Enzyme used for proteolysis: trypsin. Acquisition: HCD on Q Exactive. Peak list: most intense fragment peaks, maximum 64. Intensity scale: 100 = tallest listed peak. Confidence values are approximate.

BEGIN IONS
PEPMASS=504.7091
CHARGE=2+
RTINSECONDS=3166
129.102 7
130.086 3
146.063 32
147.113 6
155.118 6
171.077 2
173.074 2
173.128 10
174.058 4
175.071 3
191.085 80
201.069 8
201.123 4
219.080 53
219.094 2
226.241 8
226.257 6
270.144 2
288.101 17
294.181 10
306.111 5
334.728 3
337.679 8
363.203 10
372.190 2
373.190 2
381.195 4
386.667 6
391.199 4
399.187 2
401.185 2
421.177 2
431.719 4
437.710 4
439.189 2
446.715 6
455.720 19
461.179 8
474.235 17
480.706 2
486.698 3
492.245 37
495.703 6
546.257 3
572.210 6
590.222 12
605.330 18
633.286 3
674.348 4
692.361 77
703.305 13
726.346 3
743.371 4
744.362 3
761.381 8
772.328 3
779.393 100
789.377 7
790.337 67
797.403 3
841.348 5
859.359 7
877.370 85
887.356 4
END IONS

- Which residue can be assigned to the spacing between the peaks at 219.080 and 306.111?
  The gap comes to 87.031. The residue that fits is serine (S), residue mass 87.032.

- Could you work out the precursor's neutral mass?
  It is 1007.404 Da, since (m/z − 1.00728) × 2 gives that value.

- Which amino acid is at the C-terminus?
  K (lysine).

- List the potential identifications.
  MSSIES(+79.97)FK
Reliability: 99%

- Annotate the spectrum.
  147.11  y1 +K
294.18  y2 +F
461.18  y3 +S(+79.97)
590.22  y4 +E
703.31  y5 +I
790.34  y6 +S
877.37  y7 +S
439.19  y7++
219.08  b2 +MS
306.11  b3 +S
129.10  y1-H2O
130.09  y1-NH3
363.20  y3-H3PO4
492.25  y4-H3PO4
572.21  y4-H2O
605.33  y5-H3PO4
692.36  y6-H3PO4
772.33  y6-H2O
386.67  y6-H2O++
779.39  y7-H3PO4
859.36  y7-H2O
201.07  b2-H2O
288.10  b3-H2O
401.19  b4-H2O
191.09  a2
455.72  precursor-H3PO4++
495.70  precursor-H2O++
173.13  int(SI-CO)
175.07  int(SS)
201.12  int(SI)